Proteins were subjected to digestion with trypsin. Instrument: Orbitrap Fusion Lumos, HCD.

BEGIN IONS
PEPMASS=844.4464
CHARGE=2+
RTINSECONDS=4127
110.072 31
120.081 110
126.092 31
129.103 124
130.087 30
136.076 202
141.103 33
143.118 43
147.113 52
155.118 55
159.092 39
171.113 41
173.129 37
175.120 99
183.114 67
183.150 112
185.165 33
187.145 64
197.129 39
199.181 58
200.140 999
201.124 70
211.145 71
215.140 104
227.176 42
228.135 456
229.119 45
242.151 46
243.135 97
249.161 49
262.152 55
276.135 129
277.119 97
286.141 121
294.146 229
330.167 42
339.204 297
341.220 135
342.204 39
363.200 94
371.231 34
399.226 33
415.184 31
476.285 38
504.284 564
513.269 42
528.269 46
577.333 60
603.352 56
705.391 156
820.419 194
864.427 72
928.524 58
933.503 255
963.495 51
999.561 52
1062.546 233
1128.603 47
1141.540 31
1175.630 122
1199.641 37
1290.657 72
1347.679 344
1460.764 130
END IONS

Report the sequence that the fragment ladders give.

With a charge of 2+, the precursor at m/z 844.4464 amounts to 1686.878 Da as a neutral molecule.

Reading from the C-terminal end, the y series starts at water plus a proton (19.018):
y1 175.120: +156.102 = R
y2 262.152: +87.032 = S
y3 363.200: +101.048 = T
y4 476.285: +113.085 = L/I
y5 577.333: +101.048 = T
y6 705.391: +128.058 = Q
y7 820.419: +115.028 = D
y8 933.503: +113.084 = L/I
y9 1062.546: +129.043 = E
y10 1175.630: +113.084 = L/I
y11 1290.657: +115.027 = D
y12 1347.679: +57.022 = G
y13 1460.764: +113.085 = L/I
The last y ion falls 227.12 short of MH+, which corresponds to maybe A + R, or L/I + N, or Q + V; order not shown

With a proton (1.007) as the starting point, the b ladder from the N-terminus reads:
b2 228.135: +227.128 = maybe A + R, or L/I + N, or Q + V; order not shown
b3 341.220: +113.085 = L/I
b5 513.269: +172.049 = maybe D + G; order not shown

Sequence with mass gaps: [227.128 Da]LGDLELDQTLTSR. L stands for leucine or isoleucine, which have the same mass.

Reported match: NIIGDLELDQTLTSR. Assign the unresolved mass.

- NI: calculated 227.127, observed 227.128
Total: 1686.879 Da calculated, 1686.878 Da from the precursor.

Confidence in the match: 99%
Annotation:
- 200.14: a2
- 228.14: b2
- 1347.68: y12
- 933.50: y8
- 1062.55: y9
- 820.42: y7
- 705.39: y6
- 341.22: b3
- 1460.76: y13
- 1175.63: y10
- 286.14: internal IGD
- 215.14: internal TL
- 175.12: y1
- 243.14: internal LE
- 363.20: y3
- 1290.66: y11
- 201.12: internal DL-CO
- 187.15: internal TL-CO
- 577.33: y5
- 199.18: internal II-CO
- 262.15: y2
- 229.12: internal DL
- 143.12: internal IG-CO
- 227.18: internal II
- 513.27: b5
- 171.11: internal IG
- 197.13: internal TL-H2O
- 476.29: y4
- 399.23: internal IIGD
- 415.18: internal GDLE